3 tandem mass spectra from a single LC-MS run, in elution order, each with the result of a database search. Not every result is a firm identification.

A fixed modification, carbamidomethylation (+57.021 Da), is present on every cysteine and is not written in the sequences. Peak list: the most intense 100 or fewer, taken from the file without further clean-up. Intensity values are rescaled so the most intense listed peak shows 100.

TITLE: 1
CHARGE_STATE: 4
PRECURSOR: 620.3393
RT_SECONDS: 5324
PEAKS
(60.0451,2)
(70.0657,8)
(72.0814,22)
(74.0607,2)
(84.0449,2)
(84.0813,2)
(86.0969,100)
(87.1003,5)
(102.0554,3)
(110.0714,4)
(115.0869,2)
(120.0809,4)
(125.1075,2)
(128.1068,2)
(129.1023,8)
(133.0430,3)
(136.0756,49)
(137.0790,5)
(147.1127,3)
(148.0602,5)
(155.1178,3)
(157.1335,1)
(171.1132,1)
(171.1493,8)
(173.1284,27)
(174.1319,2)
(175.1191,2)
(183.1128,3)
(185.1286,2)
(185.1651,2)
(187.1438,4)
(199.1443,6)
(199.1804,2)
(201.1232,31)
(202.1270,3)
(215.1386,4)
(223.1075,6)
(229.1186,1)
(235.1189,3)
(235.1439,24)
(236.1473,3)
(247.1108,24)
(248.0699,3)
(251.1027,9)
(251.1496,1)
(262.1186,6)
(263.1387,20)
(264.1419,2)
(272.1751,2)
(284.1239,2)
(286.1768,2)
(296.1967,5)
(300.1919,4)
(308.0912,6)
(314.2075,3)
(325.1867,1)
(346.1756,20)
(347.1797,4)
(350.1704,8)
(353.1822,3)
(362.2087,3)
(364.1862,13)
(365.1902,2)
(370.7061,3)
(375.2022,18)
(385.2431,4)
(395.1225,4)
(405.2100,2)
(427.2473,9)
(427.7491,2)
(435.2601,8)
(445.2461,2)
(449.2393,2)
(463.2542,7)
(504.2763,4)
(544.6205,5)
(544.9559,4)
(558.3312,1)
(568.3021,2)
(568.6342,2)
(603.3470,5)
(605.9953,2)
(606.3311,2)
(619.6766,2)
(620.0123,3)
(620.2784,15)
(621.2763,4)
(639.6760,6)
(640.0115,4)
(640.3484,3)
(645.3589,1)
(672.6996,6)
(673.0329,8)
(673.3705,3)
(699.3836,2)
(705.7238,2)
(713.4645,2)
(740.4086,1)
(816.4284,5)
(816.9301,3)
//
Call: LSYVVTLAPHQLSTDLHVVNSGK (confident)
Cleavages seen: 13 of 22 | Protein match: Glucose-6-phosphate 1-epimerase (CNAG_07559, J9VQU0) | Protein positions: 121-143 | Protein's organism: Cryptococcus neoformans
Annotation:
imm. S: 60.0451
imm. P: 70.0657
imm. V: 72.0814
y1++: 74.0607
imm. Q-NH3: 84.0449
imm. K-NH3: 84.0813
imm. L/I: 86.0969
imm. L/I isotope: 87.1003
imm. H: 110.0714
y1-H2O: 129.1023
imm. Y: 136.0756
imm. Y isotope: 137.0790
y1: 147.1127
int(LA-CO): 157.1335
int(VV-CO): 171.1493
a2: 173.1284
a2 isotope: 174.1319
b2-H2O: 183.1128
int(LA): 185.1286
int(TL-CO): 187.1438
int(VV): 199.1443
b2: 201.1232
b2 isotope: 202.1270
int(TL): 215.1386
int(SY-CO): 223.1075
int(DL): 229.1186
int(PH): 235.1189
int(YV-CO): 235.1439
int(YV-CO) isotope: 236.1473
int(SY): 251.1027
int(LH): 251.1496
int(YV): 263.1387
int(YV) isotope: 264.1419
int(TLA): 286.1768
int(VTL-H2O): 296.1967
int(VVT): 300.1919
int(VTL): 314.2075
b3-H2O: 346.1756
b3-H2O isotope: 347.1797
int(SYV): 350.1704
int(YVV): 362.2087
b3: 364.1862
b3 isotope: 365.1902
y7++: 370.7061
int(VTLA): 385.2431
y4: 405.2100
y8++: 427.2473
y8++ isotope: 427.7491
a4: 435.2601
b4-H2O: 445.2461
int(SYVV): 449.2393
b4: 463.2542
y5: 504.2763
y15+++: 544.6205
y15+++ isotope: 544.9559
y16+++: 568.3021
y16+++ isotope: 568.6342
y6: 603.3470
y17+++: 605.9953
y17+++ isotope: 606.3311
y18+++: 639.6760
y18+++ isotope: 640.0115
y18+++ 2nd isotope: 640.3484
b6-H2O: 645.3589
y19+++: 672.6996
y19+++ isotope: 673.0329
y19+++ 2nd isotope: 673.3705
y20+++: 705.7238
y7: 740.4086
y15++: 816.4284
y15++ isotope: 816.9301

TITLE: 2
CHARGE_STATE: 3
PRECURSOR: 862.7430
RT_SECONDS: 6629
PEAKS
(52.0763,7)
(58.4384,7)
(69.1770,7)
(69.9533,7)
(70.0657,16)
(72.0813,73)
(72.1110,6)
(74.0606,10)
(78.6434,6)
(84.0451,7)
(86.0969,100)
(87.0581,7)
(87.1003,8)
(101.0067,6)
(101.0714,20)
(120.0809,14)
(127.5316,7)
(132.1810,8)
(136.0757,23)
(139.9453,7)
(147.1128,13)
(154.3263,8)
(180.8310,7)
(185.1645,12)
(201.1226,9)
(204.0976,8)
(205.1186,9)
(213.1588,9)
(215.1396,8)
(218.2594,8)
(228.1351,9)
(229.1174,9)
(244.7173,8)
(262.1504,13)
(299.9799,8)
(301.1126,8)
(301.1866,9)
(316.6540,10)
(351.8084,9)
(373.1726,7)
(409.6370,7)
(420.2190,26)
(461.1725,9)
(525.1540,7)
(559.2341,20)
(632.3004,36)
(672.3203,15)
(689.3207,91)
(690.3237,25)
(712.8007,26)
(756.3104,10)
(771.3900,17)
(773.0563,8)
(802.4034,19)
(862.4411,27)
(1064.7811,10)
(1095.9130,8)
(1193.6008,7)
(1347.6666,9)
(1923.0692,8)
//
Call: ADGSEVLVEDVQEGDQLLGPDGTSR (fairly confident)
Cleavages seen: 8 of 24 | Protein match: Pre-mRNA-processing-splicing factor 8 (CNAG_00147, J9VI50) | Protein positions: 1541-1565 | Protein's organism: Cryptococcus neoformans
Annotation:
imm. P: 70.0657
imm. V: 72.0813
imm. T: 74.0606
imm. E-H2O: 84.0451
imm. L/I: 86.0969
imm. L/I isotope: 87.1003
imm. Q: 101.0714
int(VL-CO): 185.1645
int(EV-CO): 201.1226
int(VL): 213.1588
int(VQ): 228.1351
int(EV): 229.1174
y2: 262.1504
int(GDQ): 301.1126
y6++: 316.6540
int(GSEV): 373.1726
y4: 420.2190
b6: 559.2341
y6: 632.3004
b7: 672.3203
y7: 689.3207
y7 isotope: 690.3237
b8: 771.3900
y8: 802.4034

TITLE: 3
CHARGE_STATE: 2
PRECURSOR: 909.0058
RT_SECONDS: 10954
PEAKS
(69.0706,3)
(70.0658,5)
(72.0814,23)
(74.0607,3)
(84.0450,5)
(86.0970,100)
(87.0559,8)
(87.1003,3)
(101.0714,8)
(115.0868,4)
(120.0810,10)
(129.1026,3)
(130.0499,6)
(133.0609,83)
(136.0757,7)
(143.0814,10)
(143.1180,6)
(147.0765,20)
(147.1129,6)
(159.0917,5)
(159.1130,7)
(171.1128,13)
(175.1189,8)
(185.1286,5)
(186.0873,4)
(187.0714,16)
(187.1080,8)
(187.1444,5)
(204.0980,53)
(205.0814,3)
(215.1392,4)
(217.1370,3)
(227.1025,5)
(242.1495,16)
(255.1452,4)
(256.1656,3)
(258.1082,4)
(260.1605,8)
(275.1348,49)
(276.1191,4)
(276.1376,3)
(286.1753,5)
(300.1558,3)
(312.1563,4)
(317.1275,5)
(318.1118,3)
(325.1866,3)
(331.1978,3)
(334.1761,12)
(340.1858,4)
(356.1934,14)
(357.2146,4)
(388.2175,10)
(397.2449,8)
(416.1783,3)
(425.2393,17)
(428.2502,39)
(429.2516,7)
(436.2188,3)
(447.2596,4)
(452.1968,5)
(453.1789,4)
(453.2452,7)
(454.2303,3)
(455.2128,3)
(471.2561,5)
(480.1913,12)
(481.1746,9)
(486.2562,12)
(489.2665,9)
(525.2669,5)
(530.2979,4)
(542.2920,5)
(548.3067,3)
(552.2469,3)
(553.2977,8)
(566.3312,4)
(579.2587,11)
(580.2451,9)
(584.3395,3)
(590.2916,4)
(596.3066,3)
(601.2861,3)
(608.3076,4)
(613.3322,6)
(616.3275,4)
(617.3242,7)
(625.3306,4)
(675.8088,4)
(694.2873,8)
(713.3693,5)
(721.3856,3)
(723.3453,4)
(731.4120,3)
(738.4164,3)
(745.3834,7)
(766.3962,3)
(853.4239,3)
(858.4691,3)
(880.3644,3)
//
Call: GLANPTALLLSSLM(ox)MLR (tentative) / GLANPTALLLSSLMM(ox)LR (tentative)
Protein match: Isocitrate dehydrogenase [NAD] subunit 2, mitochondrial (CNAG_07363, J9VGW8) | Protein positions: 317-333 | Protein's organism: Cryptococcus neoformans
Annotation (first sequence):
imm. P: 70.0658
imm. T: 74.0607
imm. L/I: 86.0970
imm. N: 87.0559
imm. L/I isotope: 87.1003
a2: 143.1180
b2: 171.1128
y1: 175.1189
b3: 242.1495
int(TAL): 286.1753
b4: 356.1934
b5-NH3: 436.2188
b5: 453.2452
b7-NH3: 608.3076
b7: 625.3306
b8-NH3: 721.3856
y13++: 731.4120
b8: 738.4164
y6: 766.3962
y7: 853.4239

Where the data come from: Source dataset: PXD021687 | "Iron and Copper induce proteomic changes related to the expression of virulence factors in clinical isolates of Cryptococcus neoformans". In terms of species, the sample is from Cryptococcus neoformans VNI. Sample details: strain: clinical isolate 2807 (VNI); material: cytoplasmic protein extract of yeast cells; medium: minimal medium. Digest: trypsin. Acquisition instrument: Q Exactive HF.